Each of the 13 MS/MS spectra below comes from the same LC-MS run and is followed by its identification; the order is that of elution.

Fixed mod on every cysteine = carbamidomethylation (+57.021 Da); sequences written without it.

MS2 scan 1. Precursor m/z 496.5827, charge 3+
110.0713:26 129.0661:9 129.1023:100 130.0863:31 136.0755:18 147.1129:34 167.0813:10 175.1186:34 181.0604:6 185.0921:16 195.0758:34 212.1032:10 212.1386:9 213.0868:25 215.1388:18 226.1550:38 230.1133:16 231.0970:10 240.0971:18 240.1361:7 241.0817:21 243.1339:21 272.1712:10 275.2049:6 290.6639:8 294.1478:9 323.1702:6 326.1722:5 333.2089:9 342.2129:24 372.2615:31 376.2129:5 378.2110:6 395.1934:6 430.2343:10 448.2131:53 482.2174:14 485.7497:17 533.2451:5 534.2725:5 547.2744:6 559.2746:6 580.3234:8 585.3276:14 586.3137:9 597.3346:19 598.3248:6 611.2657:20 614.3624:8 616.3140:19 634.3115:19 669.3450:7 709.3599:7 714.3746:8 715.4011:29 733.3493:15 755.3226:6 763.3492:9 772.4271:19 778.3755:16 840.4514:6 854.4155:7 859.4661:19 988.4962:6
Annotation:
| m/z | ion |
|---|---|
| 147.1129 | y(1) +K |
| 275.2049 | y(2) +K |
| 372.2615 | y(3) +P |
| 614.3624 | y(5) +QN |
| 715.4011 | y(6) +T |
| 772.4271 | y(7) +G |
| 859.4661 | y(8) +S |
| 430.2343 | y(8)^2 |
| 988.4962 | y(9) +E |
| 559.2746 | y(10)^2 +E |
| 129.1023 | y(1)-18 |
| 130.0863 | y(1)-17 |
| 597.3346 | y(5)-17 |
| 378.2110 | y(7)-17^2 |
| 485.7497 | y(9)-18^2 |
| 240.0971 | b(2)-18 |
| 241.0817 | b(2)-17 |
| 482.2174 | b(4)-18 |
| 611.2657 | b(5)-18 |
| 755.3226 | b(7)-18 |
| 230.1133 | a(2) |
Rank 1: QELEESGTQNPKK
Conf.: 99%
Not ruled out: none
Mods: none
Precursor mass error: -0.1 ppm
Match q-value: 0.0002
Source protein: ADD (MEDL_12448, A0A8S3QPR8)
Residues the ladder does not order: Q1-L3, Q9-N10

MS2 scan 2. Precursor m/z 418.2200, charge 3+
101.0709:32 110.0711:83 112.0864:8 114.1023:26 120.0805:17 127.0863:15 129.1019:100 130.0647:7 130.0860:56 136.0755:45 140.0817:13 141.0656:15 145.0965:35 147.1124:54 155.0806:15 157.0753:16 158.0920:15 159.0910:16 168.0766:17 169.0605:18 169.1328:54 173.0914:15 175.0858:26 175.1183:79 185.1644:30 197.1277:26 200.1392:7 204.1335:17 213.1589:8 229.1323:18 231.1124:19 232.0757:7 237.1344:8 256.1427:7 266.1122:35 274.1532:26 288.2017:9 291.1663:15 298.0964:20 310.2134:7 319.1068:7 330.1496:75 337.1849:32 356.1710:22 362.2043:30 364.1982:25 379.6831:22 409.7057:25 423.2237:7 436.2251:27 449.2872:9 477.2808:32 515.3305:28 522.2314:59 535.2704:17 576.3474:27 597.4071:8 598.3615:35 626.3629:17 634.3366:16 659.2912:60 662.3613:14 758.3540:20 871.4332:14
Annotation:
| m/z | ion |
|---|---|
| 147.1124 | y(1) +K |
| 204.1335 | y(2) +G |
| 291.1663 | y(3) +S |
| 362.2043 | y(4) +A |
| 522.2314 | y(5) +C |
| 659.2912 | y(6) +H |
| 330.1496 | y(6)^2 |
| 758.3540 | y(7) +V |
| 379.6831 | y(7)^2 |
| 436.2251 | y(8)^2 +L |
| 129.1019 | y(1)-18 |
| 130.0860 | y(1)-17 |
| 173.0914 | y(4)-17^2 |
| 168.0766 | b(2)-18 |
| 169.0605 | b(2)-17 |
| 266.1122 | b(3)-17 |
| 364.1982 | b(4)-18 |
| 477.2808 | b(5)-18 |
| 576.3474 | b(6)-18 |
| 101.0709 | a(1) |
| 158.0920 | a(2) |
| 127.0863 | internal-GP-28 |
| 155.0806 | internal-GP |
| 169.1328 | internal-PV-28 |
| 185.1644 | internal-VL-28 |
| 197.1277 | internal-PV |
| 213.1589 | internal-VL |
| 232.0757 | internal-CA |
| 237.1344 | internal-VH |
| 298.0964 | internal-HC |
| 310.2134 | internal-PVL |
| 319.1068 | internal-CAS |
| 449.2872 | internal-VLVH |
| 110.0711 | imm H |
Rank 1: QGPVLVHCASGK
Conf.: 99%
Not ruled out: none
Mods: only the fixed ones
Precursor mass error: -1.0 ppm
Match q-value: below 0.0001
Source protein: Uncharacterized protein (MEDL_47423, A0A8S3TU63)
Residues the ladder does not order: Q1-V4

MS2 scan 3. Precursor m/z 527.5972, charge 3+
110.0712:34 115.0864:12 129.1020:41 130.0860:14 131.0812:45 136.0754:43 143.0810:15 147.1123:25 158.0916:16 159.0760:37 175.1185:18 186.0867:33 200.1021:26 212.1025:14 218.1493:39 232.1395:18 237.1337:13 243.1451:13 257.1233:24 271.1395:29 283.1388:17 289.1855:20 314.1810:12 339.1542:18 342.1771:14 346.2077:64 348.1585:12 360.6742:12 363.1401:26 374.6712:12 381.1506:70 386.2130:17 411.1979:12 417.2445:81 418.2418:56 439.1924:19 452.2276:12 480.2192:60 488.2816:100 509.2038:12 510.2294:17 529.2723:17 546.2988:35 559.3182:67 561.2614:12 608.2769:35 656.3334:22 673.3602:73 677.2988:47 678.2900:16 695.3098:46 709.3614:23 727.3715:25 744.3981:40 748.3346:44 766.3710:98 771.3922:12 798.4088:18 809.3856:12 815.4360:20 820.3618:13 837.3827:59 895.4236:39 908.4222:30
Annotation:
| m/z | ion |
|---|---|
| 147.1123 | y(1) +K |
| 218.1493 | y(2) +A |
| 289.1855 | y(3) +A |
| 346.2077 | y(4) +G |
| 417.2445 | y(5) +A |
| 488.2816 | y(6) +A |
| 559.3182 | y(7) +A |
| 673.3602 | y(8) +N |
| 744.3981 | y(9) +A |
| 815.4360 | y(10) +A |
| 381.1506 | b(3) +NEH |
| 480.2192 | b(4) +V |
| 608.2769 | b(5) +Q |
| 695.3098 | b(6) +S |
| 348.1585 | b(6)^2 |
| 837.3827 | b(8) +AA |
| 908.4222 | b(9) +A |
| 129.1020 | y(1)-18 |
| 130.0860 | y(1)-17 |
| 656.3334 | y(8)-17 |
| 727.3715 | y(9)-17 |
| 798.4088 | y(10)-17 |
| 363.1401 | b(3)-18 |
| 677.2988 | b(6)-18 |
| 339.1542 | b(6)-18^2 |
| 748.3346 | b(7)-18 |
| 374.6712 | b(7)-18^2 |
| 820.3618 | b(8)-17 |
| 452.2276 | a(4) |
| 809.3856 | a(8) |
| 115.0864 | internal-AA-28 |
| 131.0812 | internal-SA-28 |
| 143.0810 | internal-AA |
| 158.0916 | internal-AN-28 |
| 159.0760 | internal-SA |
| 186.0867 | internal-AN |
| 200.1021 | internal-AAG |
| 237.1337 | internal-HV |
| 257.1233 | internal-AAN |
| 271.1395 | internal-AAAG |
| 110.0712 | imm H |
Rank 1: NEHVQSAAANAAAGAAK
Conf.: 99%
Not ruled out: none
Mods: none
Precursor mass error: -0.3 ppm
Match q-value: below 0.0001
Source protein: Secretory carrier-associated membrane protein (MEDL_32525, A0A8S3SJW0)
Residues the ladder does not order: N1-H3

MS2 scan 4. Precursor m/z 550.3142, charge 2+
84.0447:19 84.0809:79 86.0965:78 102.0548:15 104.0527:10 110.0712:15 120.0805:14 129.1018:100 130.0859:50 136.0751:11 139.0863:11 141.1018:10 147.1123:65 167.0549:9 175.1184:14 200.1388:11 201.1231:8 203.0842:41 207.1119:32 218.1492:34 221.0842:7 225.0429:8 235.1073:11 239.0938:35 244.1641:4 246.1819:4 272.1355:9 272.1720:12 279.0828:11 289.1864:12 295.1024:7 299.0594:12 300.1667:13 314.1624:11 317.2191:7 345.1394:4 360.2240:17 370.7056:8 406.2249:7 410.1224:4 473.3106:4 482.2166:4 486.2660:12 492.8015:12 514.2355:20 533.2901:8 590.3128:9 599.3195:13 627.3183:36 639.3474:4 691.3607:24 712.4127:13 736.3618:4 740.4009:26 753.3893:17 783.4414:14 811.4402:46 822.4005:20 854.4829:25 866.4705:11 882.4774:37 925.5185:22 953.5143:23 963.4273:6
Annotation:
| m/z | ion |
|---|---|
| 147.1123 | y(1) +K |
| 218.1492 | y(2) +A |
| 289.1864 | y(3) +A |
| 360.2240 | y(4) +A |
| 473.3106 | y(5) +I |
| 492.8015 | y(9)^2 |
| 272.1355 | b(2) +DR |
| 514.2355 | b(4) +QN |
| 627.3183 | b(5) +I |
| 314.1624 | b(5)^2 |
| 740.4009 | b(6) +I |
| 370.7056 | b(6)^2 |
| 811.4402 | b(7) +A |
| 406.2249 | b(7)^2 |
| 882.4774 | b(8) +A |
| 953.5143 | b(9) +A |
| 129.1018 | y(1)-18 |
| 130.0859 | y(1)-17 |
| 200.1388 | y(2)-18 |
| 201.1231 | y(2)-17 |
| 712.4127 | a(6) |
| 783.4414 | a(7) |
| 854.4829 | a(8) |
| 925.5185 | a(9) |
| 84.0447 | imm Q-17 |
| 84.0809 | imm K-17 |
| 86.0965 | imm L/I |
Rank 1: DRQNIIAAAK
Conf.: 99%
Not ruled out: none
Mods: none
Precursor mass error: -0.6 ppm
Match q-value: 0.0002
Source protein: TLN (MEDL_3174, A0A8S3Q0V7)
Residues the ladder does not order: Q3-N4
Looks chimeric with: M[+15.9949]MMTSGEAVK, charge 2, m/z 550.74; its peaks: y(2) 246.1819, b(2) 279.0828, y(3) 317.2191, b(3) 410.1224, y(6) 590.3128, y(7) 691.3607, y(8) 822.4005

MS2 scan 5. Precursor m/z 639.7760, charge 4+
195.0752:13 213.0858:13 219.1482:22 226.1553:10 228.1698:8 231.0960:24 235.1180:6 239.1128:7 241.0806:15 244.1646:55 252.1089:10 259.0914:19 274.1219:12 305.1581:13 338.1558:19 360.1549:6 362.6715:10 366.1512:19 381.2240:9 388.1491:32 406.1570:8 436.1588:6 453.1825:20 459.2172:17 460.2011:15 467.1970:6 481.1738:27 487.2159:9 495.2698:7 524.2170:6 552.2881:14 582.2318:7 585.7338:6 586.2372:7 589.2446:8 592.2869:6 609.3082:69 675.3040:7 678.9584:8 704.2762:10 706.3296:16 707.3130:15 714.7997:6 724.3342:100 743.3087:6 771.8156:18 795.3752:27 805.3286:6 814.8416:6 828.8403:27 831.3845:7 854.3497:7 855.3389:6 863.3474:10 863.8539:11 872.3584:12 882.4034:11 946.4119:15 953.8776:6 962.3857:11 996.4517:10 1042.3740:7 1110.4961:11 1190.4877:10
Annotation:
| m/z | ion |
|---|---|
| 244.1646 | y(2) +PK |
| 381.2240 | y(3) +H |
| 495.2698 | y(4) +N |
| 552.2881 | y(5) +G |
| 609.3082 | y(6) +G |
| 305.1581 | y(6)^2 |
| 724.3342 | y(7) +D |
| 362.6715 | y(7)^2 |
| 795.3752 | y(8) +A |
| 882.4034 | y(9) +S |
| 996.4517 | y(10) +N |
| 1110.4961 | y(11) +N |
| 854.3497 | y(16)^2 |
| 962.3857 | y(18)^2 +TD |
| 259.0914 | b(2) +EE |
| 406.1570 | b(3) +F |
| 226.1553 | y(2)-18 |
| 592.2869 | y(6)-17 |
| 706.3296 | y(7)-18 |
| 707.3130 | y(7)-17 |
| 953.8776 | y(18)-17^2 |
| 241.0806 | b(2)-18 |
| 388.1491 | b(3)-18 |
| 487.2159 | b(4)-18 |
| 831.3845 | b(7)-18 |
| 946.4119 | b(8)-18 |
| 1190.4877 | b(10)-18 |
| 714.7997 | b(12)-18^2 |
| 771.8156 | b(13)-18^2 |
| 828.8403 | b(14)-18^2 |
| 872.3584 | b(15)-18^2 |
| 231.0960 | a(2) |
| 228.1698 | internal-VK |
| 235.1180 | internal-HP |
| 239.1128 | internal-TH |
| 252.1089 | internal-HN |
| 366.1512 | internal-HNN |
| 453.1825 | internal-HNNS |
| 460.2011 | internal-KTDD |
| 467.1970 | internal-THNN |
Rank 1: EEFVKTDDEDTHNNSADGGNHPK
Conf.: 99%
Not ruled out: none
Mods: none
Precursor mass error: -1.9 ppm
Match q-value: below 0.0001
Residues the ladder does not order: V4-K5, T6-D7, D8-H12, P22-K23

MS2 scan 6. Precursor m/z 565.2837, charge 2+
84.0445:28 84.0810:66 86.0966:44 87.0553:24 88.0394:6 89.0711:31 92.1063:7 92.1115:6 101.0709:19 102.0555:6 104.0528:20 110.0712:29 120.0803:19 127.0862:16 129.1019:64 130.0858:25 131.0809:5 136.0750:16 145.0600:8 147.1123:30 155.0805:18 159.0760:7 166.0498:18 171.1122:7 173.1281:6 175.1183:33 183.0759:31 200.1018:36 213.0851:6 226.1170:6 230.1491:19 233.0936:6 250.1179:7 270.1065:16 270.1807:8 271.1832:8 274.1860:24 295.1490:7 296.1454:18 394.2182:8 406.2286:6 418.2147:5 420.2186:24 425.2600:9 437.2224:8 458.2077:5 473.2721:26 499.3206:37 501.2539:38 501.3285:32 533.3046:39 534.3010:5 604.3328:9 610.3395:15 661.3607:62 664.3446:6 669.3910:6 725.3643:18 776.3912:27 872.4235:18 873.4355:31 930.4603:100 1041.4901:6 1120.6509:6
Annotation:
| m/z | ion |
|---|---|
| 175.1183 | y(1) +R |
| 420.2186 | y(4) +SAS |
| 533.3046 | y(5) +L |
| 604.3328 | y(6) +A |
| 661.3607 | y(7) +G |
| 776.3912 | y(8) +D |
| 873.4355 | y(9) +P |
| 437.2224 | y(9)^2 |
| 930.4603 | y(10) +G |
| 200.1018 | b(2) +AQ |
| 1041.4901 | y(11)-17 |
| 183.0759 | b(2)-17 |
| 270.1065 | internal-GPD |
| 84.0445 | imm Q-17 |
| 86.0966 | imm L/I |
| 88.0394 | imm D |
| 101.0709 | imm Q |
Rank 1: AQGPDGALSASR
Conf.: 99%
Not ruled out: none
Mods: none
Precursor mass error: +0.4 ppm
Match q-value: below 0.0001
Source protein: Nicotinate phosphoribosyltransferase (MEDL_35238, A0A8S3SM11)
Residues the ladder does not order: A1-Q2, S9-S11

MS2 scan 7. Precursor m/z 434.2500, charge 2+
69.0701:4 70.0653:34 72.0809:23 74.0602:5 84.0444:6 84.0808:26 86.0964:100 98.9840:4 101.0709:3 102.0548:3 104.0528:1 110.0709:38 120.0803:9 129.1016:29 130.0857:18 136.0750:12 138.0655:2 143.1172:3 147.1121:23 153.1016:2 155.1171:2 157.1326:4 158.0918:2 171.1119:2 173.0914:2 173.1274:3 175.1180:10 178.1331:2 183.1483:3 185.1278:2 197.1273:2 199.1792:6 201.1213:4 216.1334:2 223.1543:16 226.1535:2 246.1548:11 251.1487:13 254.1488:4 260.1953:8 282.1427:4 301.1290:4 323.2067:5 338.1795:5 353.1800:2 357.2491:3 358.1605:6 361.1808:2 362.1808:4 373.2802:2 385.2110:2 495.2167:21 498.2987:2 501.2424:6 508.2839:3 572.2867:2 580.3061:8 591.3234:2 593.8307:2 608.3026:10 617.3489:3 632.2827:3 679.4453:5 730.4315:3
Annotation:
| m/z | ion |
|---|---|
| 147.1121 | y(1) +K |
| 260.1953 | y(2) +L |
| 373.2802 | y(3) +I |
| 617.3489 | y(5) +ED |
| 730.4315 | y(6) +I |
| 251.1487 | b(2) +HI |
| 495.2167 | b(4) +ED |
| 608.3026 | b(5) +I |
| 129.1016 | y(1)-18 |
| 130.0857 | y(1)-17 |
| 362.1808 | b(3)-18 |
| 223.1543 | a(2) |
| 580.3061 | a(5) |
| 358.1605 | internal-IED |
| 84.0444 | imm E-18 |
| 84.0808 | imm K-17 |
| 86.0964 | imm L/I |
| 102.0548 | imm E |
| 110.0709 | imm H |
Rank 1: HIEDILK
Conf.: 95%
Not ruled out: none
Mods: none
Precursor mass error: -0.8 ppm
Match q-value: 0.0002
Residues the ladder does not order: E3-D4

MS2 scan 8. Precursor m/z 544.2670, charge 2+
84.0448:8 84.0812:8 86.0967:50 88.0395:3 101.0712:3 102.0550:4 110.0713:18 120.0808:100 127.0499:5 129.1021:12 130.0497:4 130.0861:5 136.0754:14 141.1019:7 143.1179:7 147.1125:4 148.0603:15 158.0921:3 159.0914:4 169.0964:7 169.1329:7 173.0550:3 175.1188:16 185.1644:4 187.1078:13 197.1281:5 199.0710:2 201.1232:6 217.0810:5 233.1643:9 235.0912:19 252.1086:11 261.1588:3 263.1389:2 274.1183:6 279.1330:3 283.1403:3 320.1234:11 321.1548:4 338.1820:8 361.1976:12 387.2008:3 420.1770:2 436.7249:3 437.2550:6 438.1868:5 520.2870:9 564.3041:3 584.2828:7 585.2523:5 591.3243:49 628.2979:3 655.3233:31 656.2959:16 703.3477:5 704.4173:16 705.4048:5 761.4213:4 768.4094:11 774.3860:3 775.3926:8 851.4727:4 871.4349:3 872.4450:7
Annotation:
| m/z | ion |
|---|---|
| 175.1188 | y(1) +R |
| 338.1820 | y(2) +Y |
| 437.2550 | y(3) +V |
| 584.2828 | y(4) +M[+15.9949] |
| 655.3233 | y(5) +A |
| 768.4094 | y(6) +L |
| 173.0550 | b(2) +GD |
| 320.1234 | b(3) +F |
| 158.0921 | y(1)-17 |
| 321.1548 | y(2)-17 |
| 520.2870 | y(4)-64 |
| 591.3243 | y(5)-64 |
| 851.4727 | y(7)-64 |
| 233.1643 | internal-FL-28 |
| 261.1588 | internal-FL |
| 263.1389 | internal-VY |
| 86.0967 | imm L/I |
| 88.0395 | imm D |
| 120.0808 | imm F |
| 136.0754 | imm Y |
Rank 1: GDFLAM[+15.9949]VYR
Conf.: 99%
Not ruled out: none
Mods: oxidation on M6
Precursor mass error: +2.4 ppm
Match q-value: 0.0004
Source protein: Peptidase M28 domain-containing protein (MEDL_18394, A0A8S3R3M9)
Residues the ladder does not order: G1-D2

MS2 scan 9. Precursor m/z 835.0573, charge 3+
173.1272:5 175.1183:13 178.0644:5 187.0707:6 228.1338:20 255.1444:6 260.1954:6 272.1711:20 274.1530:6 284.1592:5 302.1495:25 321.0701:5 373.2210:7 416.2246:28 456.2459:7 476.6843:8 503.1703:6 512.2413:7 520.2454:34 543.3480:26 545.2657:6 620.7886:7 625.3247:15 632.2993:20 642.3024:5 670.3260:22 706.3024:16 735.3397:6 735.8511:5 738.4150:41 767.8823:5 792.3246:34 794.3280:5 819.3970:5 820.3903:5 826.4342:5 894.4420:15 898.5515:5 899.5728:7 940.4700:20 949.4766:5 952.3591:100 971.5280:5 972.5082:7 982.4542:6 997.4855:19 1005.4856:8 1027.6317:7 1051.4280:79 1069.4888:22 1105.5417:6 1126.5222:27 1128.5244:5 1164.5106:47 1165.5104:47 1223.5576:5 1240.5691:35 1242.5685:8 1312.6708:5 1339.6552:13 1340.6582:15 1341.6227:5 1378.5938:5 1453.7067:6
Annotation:
| m/z | ion |
|---|---|
| 175.1183 | y(1) +R |
| 272.1711 | y(2) +P |
| 416.2246 | y(4) +GS |
| 545.2657 | y(5) +E |
| 632.2993 | y(6) +S |
| 792.3246 | y(7) +C |
| 952.3591 | y(8) +C |
| 476.6843 | y(8)^2 |
| 1051.4280 | y(9) +V |
| 1164.5106 | y(10) +L |
| 512.2413 | b(5) |
| 625.3247 | b(6) +I |
| 738.4150 | b(7) +I |
| 940.4700 | b(9) +SD |
| 997.4855 | b(10) +G |
| 1126.5222 | b(11) +E |
| 1240.5691 | b(12) +N |
| 620.7886 | b(12)^2 |
| 1339.6552 | b(13) +V |
| 670.3260 | b(13)^2 |
| 255.1444 | y(2)-17 |
| 1223.5576 | b(12)-17 |
| 767.8823 | b(15)-17^2 |
| 187.0707 | internal-GE |
| 321.0701 | internal-CC |
| 456.2459 | internal-NDII |
| 1165.5104 | y(10) 13C |
| 1340.6582 | b(13) 13C |
Rank 1: KGPNDIISDGENVLVCCSEGSPR
Conf.: 99%
Not ruled out: none
Mods: only the fixed ones
Precursor mass error: +0.9 ppm
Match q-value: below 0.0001
Source protein: ATP-dependent (S)-NAD(P)H-hydrate dehydratase (MEDL_22262, A0A8S3RT37)
Residues the ladder does not order: K1-D5, S8-D9, G20-S21

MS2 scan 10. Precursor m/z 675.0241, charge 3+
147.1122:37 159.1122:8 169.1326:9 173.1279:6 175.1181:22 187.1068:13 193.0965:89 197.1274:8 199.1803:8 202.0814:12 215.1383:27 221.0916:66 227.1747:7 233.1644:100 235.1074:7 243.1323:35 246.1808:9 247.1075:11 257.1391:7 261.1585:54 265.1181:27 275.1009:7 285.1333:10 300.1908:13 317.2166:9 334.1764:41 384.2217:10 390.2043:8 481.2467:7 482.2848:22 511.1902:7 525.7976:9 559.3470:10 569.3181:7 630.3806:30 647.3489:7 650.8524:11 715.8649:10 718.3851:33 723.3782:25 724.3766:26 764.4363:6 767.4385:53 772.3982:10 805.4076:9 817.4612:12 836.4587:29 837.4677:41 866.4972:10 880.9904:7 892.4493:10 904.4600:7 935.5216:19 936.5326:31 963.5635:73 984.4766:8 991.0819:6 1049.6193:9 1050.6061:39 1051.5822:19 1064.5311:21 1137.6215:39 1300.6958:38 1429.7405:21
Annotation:
| m/z | ion |
|---|---|
| 147.1122 | y(1) +K |
| 246.1808 | y(2) +V |
| 317.2166 | y(3) +A |
| 159.1122 | y(3)^2 |
| 559.3470 | y(5) +LE |
| 630.3806 | y(6) +A |
| 767.4385 | y(7) +H |
| 384.2217 | y(7)^2 |
| 866.4972 | y(8) +V |
| 963.5635 | y(9) +P |
| 482.2848 | y(9)^2 |
| 1050.6061 | y(10) +S |
| 525.7976 | y(10)^2 |
| 1137.6215 | y(11) +S |
| 569.3181 | y(11)^2 |
| 1300.6958 | y(12) +Y |
| 650.8524 | y(12)^2 |
| 1429.7405 | y(13) +E |
| 221.0916 | b(2) +GY |
| 334.1764 | b(3) +I |
| 481.2467 | b(4) +F |
| 723.3782 | b(6) +IE |
| 300.1908 | y(3)-17 |
| 193.0965 | a(2) |
| 169.1326 | internal-PV-28 |
| 197.1274 | internal-PV |
| 215.1383 | internal-IE-28 |
| 233.1644 | internal-IF-28 |
| 243.1323 | internal-IE |
| 261.1585 | internal-IF |
| 390.2043 | internal-FIE |
| 647.3489 | internal-PVHALE |
Rank 1: GYIFIEYSSPVHALEAVK
Conf.: 99%
Not ruled out: none
Mods: none
Precursor mass error: +2.1 ppm
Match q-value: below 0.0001
Residues the ladder does not order: G1-Y2, L14-E15

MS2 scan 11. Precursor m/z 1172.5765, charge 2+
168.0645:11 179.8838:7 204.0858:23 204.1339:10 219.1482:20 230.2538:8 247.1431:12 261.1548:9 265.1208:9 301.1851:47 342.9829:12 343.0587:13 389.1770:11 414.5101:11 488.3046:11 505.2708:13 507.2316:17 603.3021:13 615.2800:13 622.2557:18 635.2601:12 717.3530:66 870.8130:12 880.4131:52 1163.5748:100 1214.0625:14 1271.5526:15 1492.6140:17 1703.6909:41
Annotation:
| m/z | ion |
|---|---|
| 204.1339 | y(2) +GK |
| 301.1851 | y(3) +P |
| 505.2708 | y(5) +GF |
| 717.3530 | y(7) +PD |
| 880.4131 | y(8) +Y |
| 1163.5748 | y(11) +PSV |
| 247.1431 | b(2) +FV |
| 603.3021 | b(6) |
| 219.1482 | a(2) |
Rank 1: FVAGDISTNYLPSVYPDGFPGK
Conf.: 90%
Not ruled out: none
Mods: none
Precursor mass error: -1.6 ppm
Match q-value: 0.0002
Source protein: propionyl-CoA carboxylase (MEDL_16822, A0A8S3R5Q7)
Residues the ladder does not order: F1-V2, A3-I6, S7-L11, P12-V14, P16-D17, G18-F19, G21-K22

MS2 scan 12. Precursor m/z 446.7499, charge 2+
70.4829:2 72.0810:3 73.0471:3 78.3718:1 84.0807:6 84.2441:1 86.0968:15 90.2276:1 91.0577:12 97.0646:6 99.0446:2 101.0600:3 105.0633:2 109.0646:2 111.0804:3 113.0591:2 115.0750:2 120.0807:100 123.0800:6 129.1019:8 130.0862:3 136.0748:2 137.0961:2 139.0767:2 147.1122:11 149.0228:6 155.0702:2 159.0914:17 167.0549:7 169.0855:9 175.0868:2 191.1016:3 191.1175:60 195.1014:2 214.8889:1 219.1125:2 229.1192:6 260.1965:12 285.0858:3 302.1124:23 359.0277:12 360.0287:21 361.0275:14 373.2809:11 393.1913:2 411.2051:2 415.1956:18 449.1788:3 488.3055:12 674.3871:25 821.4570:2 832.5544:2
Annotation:
| m/z | ion |
|---|---|
| 147.1122 | y(1) +K |
| 260.1965 | y(2) +L |
| 373.2809 | y(3) +L |
| 488.3055 | y(4) +D |
| 674.3871 | y(5) +W |
| 821.4570 | y(6) +F |
| 219.1125 | b(2) +AF |
| 129.1019 | y(1)-18 |
| 130.0862 | y(1)-17 |
| 191.1175 | a(2) |
| 229.1192 | internal-DL |
| 302.1124 | internal-WD |
| 415.1956 | internal-WDL |
| 449.1788 | internal-FWD |
| 84.0807 | imm K-17 |
| 86.0968 | imm L/I |
| 120.0807 | imm F |
| 159.0914 | imm W |
Rank 1: AFWDLLK
Conf.: 99%
Not ruled out: none
Mods: none
Precursor mass error: -0.2 ppm
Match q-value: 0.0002
Source protein: FNBP1 (MEDL_18823, A0A8S3R946)
Residues the ladder does not order: none

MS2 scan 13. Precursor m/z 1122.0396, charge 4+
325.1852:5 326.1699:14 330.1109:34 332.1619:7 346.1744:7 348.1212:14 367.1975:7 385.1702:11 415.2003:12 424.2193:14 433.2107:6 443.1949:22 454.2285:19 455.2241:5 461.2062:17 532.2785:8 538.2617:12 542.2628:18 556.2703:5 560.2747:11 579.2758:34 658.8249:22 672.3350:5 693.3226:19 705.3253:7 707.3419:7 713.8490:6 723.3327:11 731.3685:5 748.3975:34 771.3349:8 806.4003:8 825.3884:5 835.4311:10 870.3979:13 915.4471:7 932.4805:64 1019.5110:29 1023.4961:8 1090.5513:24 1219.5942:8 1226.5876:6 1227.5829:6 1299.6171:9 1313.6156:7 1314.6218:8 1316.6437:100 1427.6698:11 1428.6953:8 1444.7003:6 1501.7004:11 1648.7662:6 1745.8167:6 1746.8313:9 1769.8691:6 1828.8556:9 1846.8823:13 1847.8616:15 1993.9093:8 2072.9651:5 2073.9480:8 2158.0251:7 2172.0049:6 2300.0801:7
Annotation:
| m/z | ion |
|---|---|
| 424.2193 | y(4) |
| 538.2617 | y(5) +N |
| 748.3975 | y(7) +PL |
| 835.4311 | y(8) +S |
| 932.4805 | y(9) +P |
| 1019.5110 | y(10) +S |
| 1090.5513 | y(11) +A |
| 1219.5942 | y(12) +E |
| 1316.6437 | y(13) +P |
| 658.8249 | y(13)^2 |
| 1444.7003 | y(14) +Q |
| 1769.8691 | y(17) +PEV |
| 348.1212 | b(3) +EM[+15.9949]A |
| 461.2062 | b(4) +L |
| 560.2747 | b(5) +V |
| 723.3327 | b(6) +Y |
| 870.3979 | b(7) +F |
| 731.3685 | y(7)-17 |
| 915.4471 | y(9)-17 |
| 1299.6171 | y(13)-17 |
| 1427.6698 | y(14)-17 |
| 713.8490 | y(14)-18^2 |
| 330.1109 | b(3)-18 |
| 443.1949 | b(4)-18 |
| 542.2628 | b(5)-18 |
| 705.3253 | b(6)-18 |
| 433.2107 | a(4) |
| 532.2785 | a(5) |
| 325.1852 | internal-VQP |
| 326.1699 | internal-PEV |
| 332.1619 | internal-M[+15.9949]AL |
| 346.1744 | internal-PFT |
| 385.1702 | internal-PEAS |
| 454.2285 | internal-PEVQ |
| 672.3350 | internal-PSPLNY |
Rank 1: EM[+15.9949]ALVYFPSPEIDIDRPAM[+15.9949]YPFTPEVQPEASPSPLNYGGK
Conf.: 90%
Not ruled out: none
Mods: oxidation on M2 and oxidation on M19
Precursor mass error: +1.3 ppm
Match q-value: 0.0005
Source protein: ATPeF0D (MEDL_6716, A0A8S3Q7P2)
Residues the ladder does not order: E1-A3, P8-T23, P24-V26, P34-L35, Y37-K40

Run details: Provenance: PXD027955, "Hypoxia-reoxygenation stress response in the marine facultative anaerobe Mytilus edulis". Taxonomy: Mytilus edulis. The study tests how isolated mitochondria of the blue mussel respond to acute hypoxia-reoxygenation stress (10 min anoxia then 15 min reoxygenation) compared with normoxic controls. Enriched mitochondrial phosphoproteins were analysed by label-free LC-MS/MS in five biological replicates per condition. Sample conditions: material: digestive gland mitochondria; extract: phosphoprotein enrichment; treatment: normoxic control. Proteolysis: trypsin. Instrument used: Q Exactive.